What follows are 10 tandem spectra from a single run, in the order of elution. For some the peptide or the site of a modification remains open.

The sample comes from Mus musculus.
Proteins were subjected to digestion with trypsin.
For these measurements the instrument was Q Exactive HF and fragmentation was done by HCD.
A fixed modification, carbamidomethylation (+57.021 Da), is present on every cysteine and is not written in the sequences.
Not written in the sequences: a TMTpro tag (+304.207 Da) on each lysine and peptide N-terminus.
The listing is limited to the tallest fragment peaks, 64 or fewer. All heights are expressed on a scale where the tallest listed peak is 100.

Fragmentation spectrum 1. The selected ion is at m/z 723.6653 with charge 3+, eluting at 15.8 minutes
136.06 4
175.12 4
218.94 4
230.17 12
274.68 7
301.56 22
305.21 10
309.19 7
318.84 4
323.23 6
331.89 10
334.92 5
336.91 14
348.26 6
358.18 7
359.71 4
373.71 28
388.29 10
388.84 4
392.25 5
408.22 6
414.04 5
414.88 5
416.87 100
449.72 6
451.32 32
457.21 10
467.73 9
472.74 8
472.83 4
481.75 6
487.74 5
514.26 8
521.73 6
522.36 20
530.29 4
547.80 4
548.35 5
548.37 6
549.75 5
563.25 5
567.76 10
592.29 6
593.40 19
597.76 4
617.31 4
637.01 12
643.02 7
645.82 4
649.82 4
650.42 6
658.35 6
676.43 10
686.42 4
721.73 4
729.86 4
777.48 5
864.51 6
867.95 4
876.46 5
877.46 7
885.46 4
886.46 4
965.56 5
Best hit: SRS(ph)ES(ph)ETSTM(ox)AAK, 0.85; SRS(ph)ESETS(ph)TM(ox)AAK, 0.05
Calculated mass: 2167.9719 Da; Observed mass: 2167.974 Da
Peak labels (best match):
274.68,b2 2+
305.21,cleaved tag
309.19,b3-H3PO4 2+
358.18,b3 2+
373.71,b4-H3PO4 2+
392.25,b1
451.32,y1
457.21,b5-H3PO4 2+
521.73,b6-H3PO4 2+
522.36,y2
548.35,b2
593.40,y3
676.43,y4-CH4SO
777.48,y5-CH4SO
864.51,y6-CH4SO
965.56,y7-CH4SO

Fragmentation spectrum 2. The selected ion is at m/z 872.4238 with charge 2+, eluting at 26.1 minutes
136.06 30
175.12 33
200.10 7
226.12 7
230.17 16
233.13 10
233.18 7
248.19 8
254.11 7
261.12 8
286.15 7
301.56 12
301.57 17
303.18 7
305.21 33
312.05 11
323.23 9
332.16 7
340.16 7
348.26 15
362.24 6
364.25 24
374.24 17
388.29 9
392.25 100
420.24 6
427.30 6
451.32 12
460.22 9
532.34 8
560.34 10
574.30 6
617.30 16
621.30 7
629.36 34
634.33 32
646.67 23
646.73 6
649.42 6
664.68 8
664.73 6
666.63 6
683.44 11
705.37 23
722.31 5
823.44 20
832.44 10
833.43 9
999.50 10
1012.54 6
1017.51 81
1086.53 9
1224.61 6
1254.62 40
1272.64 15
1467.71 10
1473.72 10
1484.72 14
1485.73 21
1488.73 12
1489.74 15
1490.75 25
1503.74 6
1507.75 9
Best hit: SPAS(ph)PSQAPYAQR, 0.99
Calculated mass: 1742.8314 Da; Observed mass: 1742.833 Da
Peak labels:
175.12,y1
200.10,QA internal
233.13,PY-CO internal
261.12,PY internal
286.15,y2-NH3
303.18,y2
305.21,cleaved tag
332.16,APY internal
364.25,a1
392.25,b1
460.22,QAPY internal
532.34,a3
560.34,b3
617.30,y5-NH3
629.36,b4-H3PO4
634.33,y5
705.37,y6
823.44,precursor-H3PO4 2+
833.43,y7
999.50,y9-H2O
1012.54,b8-H3PO4
1017.51,y9
1086.53,y10-H3PO4
1254.62,y12-H3PO4

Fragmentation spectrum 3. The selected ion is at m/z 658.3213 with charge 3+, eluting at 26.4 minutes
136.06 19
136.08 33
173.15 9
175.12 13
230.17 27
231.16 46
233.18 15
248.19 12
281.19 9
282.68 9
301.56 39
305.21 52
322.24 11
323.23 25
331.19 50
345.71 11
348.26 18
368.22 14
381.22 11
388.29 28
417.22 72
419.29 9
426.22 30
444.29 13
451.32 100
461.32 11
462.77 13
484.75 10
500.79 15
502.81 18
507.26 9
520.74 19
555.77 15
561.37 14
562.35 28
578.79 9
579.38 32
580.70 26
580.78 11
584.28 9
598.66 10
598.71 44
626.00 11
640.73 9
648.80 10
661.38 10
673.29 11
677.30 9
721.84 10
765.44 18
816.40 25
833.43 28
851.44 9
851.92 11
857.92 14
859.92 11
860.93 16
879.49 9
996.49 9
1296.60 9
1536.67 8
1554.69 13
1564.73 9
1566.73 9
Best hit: RMS(ph)GDYNGEQK, 0.99
Calculated mass: 1971.9371 Da; Observed mass: 1971.942 Da
Peak labels:
136.08,Y immonium
231.16,b1 2+
305.21,cleaved tag
331.19,b3-H3PO4 2+
345.71,y3-H2O 2+
417.22,b5-H3PO4 2+
451.32,y1
461.32,b1
555.77,b7-H3PO4 2+
561.37,y2-H2O
562.35,y2-NH3
579.38,y2
584.28,b8-H3PO4 2+
648.80,b9-H3PO4 2+
661.38,b3-H3PO4
765.44,y4
833.43,b5-H3PO4
879.49,y5
996.49,b6-H3PO4
1296.60,b9-H3PO4

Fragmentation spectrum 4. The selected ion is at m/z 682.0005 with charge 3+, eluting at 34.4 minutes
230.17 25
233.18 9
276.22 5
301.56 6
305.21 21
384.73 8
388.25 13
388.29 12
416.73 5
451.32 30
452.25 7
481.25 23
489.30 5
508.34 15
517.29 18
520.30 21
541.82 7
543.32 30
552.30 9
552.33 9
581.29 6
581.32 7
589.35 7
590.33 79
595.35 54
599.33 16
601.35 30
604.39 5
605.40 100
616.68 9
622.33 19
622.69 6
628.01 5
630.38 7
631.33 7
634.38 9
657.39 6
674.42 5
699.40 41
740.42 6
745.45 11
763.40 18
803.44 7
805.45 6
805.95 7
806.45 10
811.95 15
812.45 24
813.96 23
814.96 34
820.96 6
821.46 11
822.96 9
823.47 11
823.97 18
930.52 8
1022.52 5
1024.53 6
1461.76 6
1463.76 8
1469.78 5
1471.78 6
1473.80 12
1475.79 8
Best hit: M(ox)ELS(ph)PSRAS(ph)PGK, 0.95
Calculated mass: 2042.9758 Da; Observed mass: 2042.980 Da
Peak labels:
305.21,cleaved tag
451.32,y1
452.25,b1
508.34,y2
517.29,b2-CH4SO
543.32,y8-H3PO4 2+
552.30,b7-H3PO4 2+
581.29,b2
605.40,y3
630.38,b3-CH4SO
674.42,y4-H3PO4
745.45,y5-H3PO4
763.40,b4-H3PO4

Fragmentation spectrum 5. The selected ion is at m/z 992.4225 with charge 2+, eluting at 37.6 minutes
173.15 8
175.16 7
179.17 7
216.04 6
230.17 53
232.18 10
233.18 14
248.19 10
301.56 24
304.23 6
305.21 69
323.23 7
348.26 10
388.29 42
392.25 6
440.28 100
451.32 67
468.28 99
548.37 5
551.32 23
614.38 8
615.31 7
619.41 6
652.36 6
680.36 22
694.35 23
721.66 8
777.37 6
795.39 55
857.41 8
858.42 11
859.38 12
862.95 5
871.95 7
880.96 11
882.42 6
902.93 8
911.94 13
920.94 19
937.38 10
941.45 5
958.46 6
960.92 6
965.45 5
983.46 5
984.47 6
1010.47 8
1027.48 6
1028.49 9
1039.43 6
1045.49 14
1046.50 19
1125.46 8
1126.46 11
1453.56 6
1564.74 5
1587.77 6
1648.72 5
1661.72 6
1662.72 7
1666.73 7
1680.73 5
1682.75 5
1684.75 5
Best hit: YM(ox)EDS(ph)TYY(ph)K, 0.85; YM(ox)EDS(ph)TY(ph)YK, 0.10
Calculated mass: 1982.8271 Da; Observed mass: 1982.830 Da
Peak labels (best match):
216.04,Y(ph) immonium
305.21,cleaved tag
440.28,a1
451.32,y1
468.28,b1
551.32,b2-CH4SO
615.31,b2
680.36,b3-CH4SO
694.35,y2
795.39,b4-CH4SO
857.41,y3
859.38,b4
958.46,y4
1027.48,y5-H3PO4
1125.46,y5
1126.46,y5 isotope

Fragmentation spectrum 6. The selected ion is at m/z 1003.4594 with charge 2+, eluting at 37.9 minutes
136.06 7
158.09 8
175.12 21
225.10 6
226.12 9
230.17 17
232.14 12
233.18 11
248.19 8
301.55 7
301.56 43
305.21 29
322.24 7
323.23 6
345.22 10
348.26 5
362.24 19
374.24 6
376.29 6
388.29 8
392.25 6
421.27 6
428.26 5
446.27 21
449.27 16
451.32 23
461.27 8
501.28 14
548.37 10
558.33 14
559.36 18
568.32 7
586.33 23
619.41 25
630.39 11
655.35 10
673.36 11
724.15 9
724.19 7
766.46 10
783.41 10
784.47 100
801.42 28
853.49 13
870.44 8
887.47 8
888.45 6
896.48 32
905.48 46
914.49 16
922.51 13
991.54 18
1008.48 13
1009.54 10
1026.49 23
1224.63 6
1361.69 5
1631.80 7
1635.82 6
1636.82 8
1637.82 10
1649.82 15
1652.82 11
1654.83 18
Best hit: GSHSQSS(ph)S(ph)PGALTLGR, 0.95
Calculated mass: 2004.8992 Da; Observed mass: 2004.904 Da
Peak labels:
158.09,y1-NH3
175.12,y1
225.10,SH internal
226.12,PGA internal
232.14,y2
305.21,cleaved tag
345.22,y3
362.24,b1
421.27,a2
428.26,y4-H2O
446.27,y4
449.27,b2
558.33,a3
559.36,y5
568.32,b3-H2O
586.33,b3
630.39,y6
655.35,b4-H2O
673.36,b4
766.46,y8-H2O
783.41,b5-H2O
784.47,y8
801.42,b5
853.49,y9-H3PO4
870.44,b6-H2O
888.45,b6

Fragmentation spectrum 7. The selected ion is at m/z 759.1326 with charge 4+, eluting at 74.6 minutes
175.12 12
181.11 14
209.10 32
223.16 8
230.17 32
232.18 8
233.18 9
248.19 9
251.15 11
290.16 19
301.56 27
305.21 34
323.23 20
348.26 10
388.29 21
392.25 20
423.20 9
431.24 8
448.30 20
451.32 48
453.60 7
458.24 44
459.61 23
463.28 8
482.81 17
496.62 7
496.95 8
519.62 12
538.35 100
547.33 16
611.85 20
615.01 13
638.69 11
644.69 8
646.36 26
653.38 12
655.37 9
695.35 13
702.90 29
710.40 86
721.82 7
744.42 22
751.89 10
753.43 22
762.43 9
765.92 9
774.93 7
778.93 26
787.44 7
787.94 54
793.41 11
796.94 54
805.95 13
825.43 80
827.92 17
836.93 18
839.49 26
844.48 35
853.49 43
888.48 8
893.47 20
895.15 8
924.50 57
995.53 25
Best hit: SAKS(ph)EES(ph)LTSLHAVDGDSK, 0.55; SAKS(ph)EESLTS(ph)LHAVDGDSK, 0.40; SAKS(ph)EESLT(ph)SLHAVDGDSK, 0.05
Observed mass: 3032.501 Da
Peak labels (best match):
305.21,cleaved tag
392.25,b1
423.20,HAVD internal
448.30,b3 2+
451.32,y1
463.28,b2
482.81,b4-H3PO4 2+
538.35,y2
547.33,b5-H3PO4 2+
611.85,b6-H3PO4 2+
653.38,y3
695.35,b7-H3PO4 2+
710.40,y4
751.89,b8-H3PO4 2+
825.43,y5
924.50,y6
995.53,y7

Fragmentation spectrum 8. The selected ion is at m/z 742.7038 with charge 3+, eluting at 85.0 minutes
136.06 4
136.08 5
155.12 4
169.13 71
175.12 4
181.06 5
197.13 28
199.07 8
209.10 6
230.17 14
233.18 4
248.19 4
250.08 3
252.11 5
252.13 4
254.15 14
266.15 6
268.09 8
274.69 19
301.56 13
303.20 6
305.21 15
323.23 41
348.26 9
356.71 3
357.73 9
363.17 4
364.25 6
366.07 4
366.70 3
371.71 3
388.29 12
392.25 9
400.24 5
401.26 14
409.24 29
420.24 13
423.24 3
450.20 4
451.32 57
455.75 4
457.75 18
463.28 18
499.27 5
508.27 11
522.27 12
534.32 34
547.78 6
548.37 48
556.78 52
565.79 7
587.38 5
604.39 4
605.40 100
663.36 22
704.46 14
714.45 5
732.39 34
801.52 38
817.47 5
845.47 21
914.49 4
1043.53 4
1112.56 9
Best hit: SAAES(ph)ISES(ph)VPVGPK, 0.50; SAAES(ph)IS(ph)ESVPVGPK, 0.45
Observed mass: 2225.090 Da
Peak labels (best match):
169.13,VP-CO internal
197.13,VP internal
254.15,PVG internal
274.69,y2 2+
303.20,y3 2+
305.21,cleaved tag
364.25,a1
392.25,b1
401.26,y5 2+
451.32,y1
463.28,b2
534.32,b3
548.37,y2
587.38,y3-H2O
605.40,y3
663.36,b4
704.46,y4
732.39,b5-H3PO4
801.52,y5
845.47,b6-H3PO4

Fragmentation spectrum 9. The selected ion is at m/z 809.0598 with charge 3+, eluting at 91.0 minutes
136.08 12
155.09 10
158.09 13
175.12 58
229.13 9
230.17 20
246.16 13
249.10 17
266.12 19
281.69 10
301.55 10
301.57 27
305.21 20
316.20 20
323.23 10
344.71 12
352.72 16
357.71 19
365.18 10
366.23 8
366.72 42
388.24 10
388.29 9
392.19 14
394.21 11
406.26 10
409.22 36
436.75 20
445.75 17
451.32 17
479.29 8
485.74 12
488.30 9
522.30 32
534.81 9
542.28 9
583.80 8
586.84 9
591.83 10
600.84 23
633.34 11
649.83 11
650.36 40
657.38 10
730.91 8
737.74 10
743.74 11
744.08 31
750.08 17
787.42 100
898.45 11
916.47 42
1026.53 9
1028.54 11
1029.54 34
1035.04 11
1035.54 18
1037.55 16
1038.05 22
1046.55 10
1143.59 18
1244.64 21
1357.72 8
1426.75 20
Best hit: TRS(ph)TAS(ph)LTNLEHQIYAR, 0.90; TRST(ph)AS(ph)LTNLEHQIYAR, 0.05
Calculated mass: 2424.1524 Da; Observed mass: 2424.158 Da
Peak labels (best match):
136.08,Y immonium
158.09,y1-NH3
175.12,y1
229.13,y2-NH3
246.16,y2
266.12,HQ internal
281.69,b2 2+
305.21,cleaved tag
316.20,b3-H3PO4 2+
365.18,b3 2+
366.72,b4-H3PO4 2+
392.19,y3-NH3
394.21,y6 2+
406.26,b1
409.22,y3
485.74,b6-H3PO4 2+
522.30,y4
542.28,b7-H3PO4 2+
633.34,y5-NH3
649.83,b9-H3PO4 2+
650.36,y5
787.42,y6
898.45,y7-H2O
916.47,y7
1029.54,y8
1143.59,y9
1244.64,y10
1357.72,y11
1426.75,y12-H3PO4

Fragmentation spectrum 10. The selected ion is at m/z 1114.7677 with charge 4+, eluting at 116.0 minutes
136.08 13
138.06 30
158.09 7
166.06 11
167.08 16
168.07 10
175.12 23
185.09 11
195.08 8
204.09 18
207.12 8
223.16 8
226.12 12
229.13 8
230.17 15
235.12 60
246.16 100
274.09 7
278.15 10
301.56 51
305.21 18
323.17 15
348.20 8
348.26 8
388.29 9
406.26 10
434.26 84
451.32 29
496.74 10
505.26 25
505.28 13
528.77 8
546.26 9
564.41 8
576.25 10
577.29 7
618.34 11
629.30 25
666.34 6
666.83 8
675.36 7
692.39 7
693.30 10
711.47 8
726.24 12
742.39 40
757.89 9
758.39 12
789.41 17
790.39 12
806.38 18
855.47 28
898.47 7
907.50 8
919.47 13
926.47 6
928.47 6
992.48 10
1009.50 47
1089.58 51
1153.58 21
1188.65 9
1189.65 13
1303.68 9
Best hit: EPSGNHT(ph)PPQLS(ph)PSLSQSTYTTGGSLDVPHIIM(ox)QGDAR, 0.35; EPSGNHT(ph)PPQLSPSLSQSTYTTGGS(ph)LDVPHIIM(ox)QGDAR, 0.10; EPSGNHT(ph)PPQLSPSLSQS(ph)TYTTGGSLDVPHIIM(ox)QGDAR, 0.10; EPSGNHT(ph)PPQLSPSLS(ph)QSTYTTGGSLDVPHIIM(ox)QGDAR, 0.10
Observed mass: 4455.042 Da
Peak labels (best match):
136.08,Y immonium
158.09,y1-NH3
175.12,y1
229.13,y2-NH3
246.16,y2
305.21,cleaved tag
323.17,PPQ internal
348.20,PHI internal
406.26,a1
434.26,b1
505.26,b7-H3PO4 2+
528.77,y9 2+
546.26,y5
577.29,y10 2+
618.34,b3
629.30,y6-CH4SO
666.34,b10-H3PO4 2+
666.83,b10-H3PO4 2+ isotope
675.36,b4
693.30,y6
742.39,y7-CH4SO
789.41,b5
806.38,y7
855.47,y8-CH4SO
898.47,a6
919.47,y8
926.47,b6
1009.50,b7-H3PO4
1089.58,y10-CH4SO
1153.58,y10
1188.65,y11-CH4SO
1303.68,y12-CH4SO